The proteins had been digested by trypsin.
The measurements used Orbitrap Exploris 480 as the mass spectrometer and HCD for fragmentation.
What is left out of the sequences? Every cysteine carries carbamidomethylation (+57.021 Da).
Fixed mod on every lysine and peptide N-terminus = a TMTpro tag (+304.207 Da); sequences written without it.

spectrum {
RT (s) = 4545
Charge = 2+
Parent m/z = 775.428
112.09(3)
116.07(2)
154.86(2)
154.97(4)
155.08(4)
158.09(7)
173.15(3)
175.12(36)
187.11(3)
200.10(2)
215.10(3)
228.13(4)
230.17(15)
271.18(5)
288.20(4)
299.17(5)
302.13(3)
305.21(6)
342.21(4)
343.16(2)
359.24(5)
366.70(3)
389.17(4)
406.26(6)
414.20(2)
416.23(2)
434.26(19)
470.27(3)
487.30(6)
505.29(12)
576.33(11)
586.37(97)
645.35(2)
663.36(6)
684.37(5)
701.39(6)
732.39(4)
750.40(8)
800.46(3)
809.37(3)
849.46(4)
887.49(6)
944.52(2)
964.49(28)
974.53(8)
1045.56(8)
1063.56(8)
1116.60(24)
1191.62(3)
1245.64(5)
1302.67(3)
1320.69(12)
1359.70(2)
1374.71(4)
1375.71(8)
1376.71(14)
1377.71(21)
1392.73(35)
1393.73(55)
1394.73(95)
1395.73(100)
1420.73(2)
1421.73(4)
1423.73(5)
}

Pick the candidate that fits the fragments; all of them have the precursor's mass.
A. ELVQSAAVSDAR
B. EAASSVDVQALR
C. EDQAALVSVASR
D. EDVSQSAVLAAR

Answer: B (EAASSVDVQALR). Matched b and y ions stand at 3 for A, 20 for B, 3 for C and 3 for D.

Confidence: 99%
Peaks accounted for: y5 at 586.37, y1 at 175.12, b7 at 964.49, y11 at 1116.60, b1 at 434.26, b2 at 505.29, b3 at 576.33, y10 at 1045.56, y9 at 974.53, b5 at 750.40, b8 at 1063.56, y1-NH3 at 158.09, a1 at 406.26, y8 at 887.49, b4 at 663.36, y4 at 487.30, cleaved tag at 305.21, y6 at 701.39, y3 at 359.24, y2-NH3 at 271.18, VQA internal at 299.17, y6-NH3 at 684.37, b5-H2O at 732.39, y2 at 288.20, y3-NH3 at 342.21, b6 at 849.46, SSVD internal at 389.17, VQ internal at 228.13, VD internal at 215.10, b9 at 1191.62, y4-NH3 at 470.27, imm R-NH3 at 112.09, y7 at 800.46, SVD internal at 302.13, SV internal at 187.11, DVQ internal at 343.16, QA internal at 200.10, DVQA internal at 414.20, b4-H2O at 645.35